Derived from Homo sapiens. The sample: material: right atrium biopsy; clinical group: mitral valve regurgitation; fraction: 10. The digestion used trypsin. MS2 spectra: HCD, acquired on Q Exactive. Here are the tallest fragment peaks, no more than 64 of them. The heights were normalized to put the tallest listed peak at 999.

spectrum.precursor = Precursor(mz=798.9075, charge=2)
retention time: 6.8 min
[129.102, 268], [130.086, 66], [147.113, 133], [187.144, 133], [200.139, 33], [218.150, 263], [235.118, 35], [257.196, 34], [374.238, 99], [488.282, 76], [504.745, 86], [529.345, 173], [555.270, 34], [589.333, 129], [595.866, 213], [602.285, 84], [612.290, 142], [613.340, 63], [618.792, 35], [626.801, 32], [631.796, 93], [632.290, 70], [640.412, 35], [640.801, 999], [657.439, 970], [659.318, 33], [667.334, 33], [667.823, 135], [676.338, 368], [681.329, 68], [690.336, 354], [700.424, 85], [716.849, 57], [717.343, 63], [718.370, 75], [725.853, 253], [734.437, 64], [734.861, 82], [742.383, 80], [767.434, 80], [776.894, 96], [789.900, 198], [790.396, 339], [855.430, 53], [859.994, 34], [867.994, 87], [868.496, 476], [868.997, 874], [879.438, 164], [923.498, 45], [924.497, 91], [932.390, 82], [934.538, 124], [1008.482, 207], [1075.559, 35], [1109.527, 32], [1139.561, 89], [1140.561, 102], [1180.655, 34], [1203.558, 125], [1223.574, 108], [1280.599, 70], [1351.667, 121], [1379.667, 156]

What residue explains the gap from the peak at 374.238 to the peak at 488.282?
The spacing comes out at 114.044. That corresponds to asparagine (N), residue mass 114.043.

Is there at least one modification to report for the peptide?
No.

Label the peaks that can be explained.
y1+ +K = 147.11, y2+ +A = 218.15, y4+ +GV = 374.24, y5+ +N = 488.28, y6+ +T = 589.33, y7+ +E = 718.37, y8+ +H = 855.43, b5+ = 613.34, b6+ +E = 742.38, b7+ +H = 879.44, b8+ +E = 1008.48, b8++ = 504.75, b9+ +T = 1109.53, b9++ = 555.27, b10+ +N = 1223.57, b10++ = 612.29, b11+ +G = 1280.60, b11++ = 640.80, b12+ +V = 1379.67, b12++ = 690.34, b13++ +A = 725.85, y1-H2O+ = 129.10, y1-NH3+ = 130.09, y2-H2O+ = 200.14, b11-H2O++ = 631.80, b11-NH3++ = 632.29, b12-H2O++ = 681.33, b13-H2O++ = 716.85, b13-NH3++ = 717.34, a2+ = 187.14, a12+ = 1351.67, precursor-H2O++ = 789.90, precursor-NH3++ = 790.40

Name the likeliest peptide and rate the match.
{"TLQNREHETNGVAK": "confident"}

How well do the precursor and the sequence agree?
Taking 798.9081 as the calculated m/z, the error equals -0.7 ppm.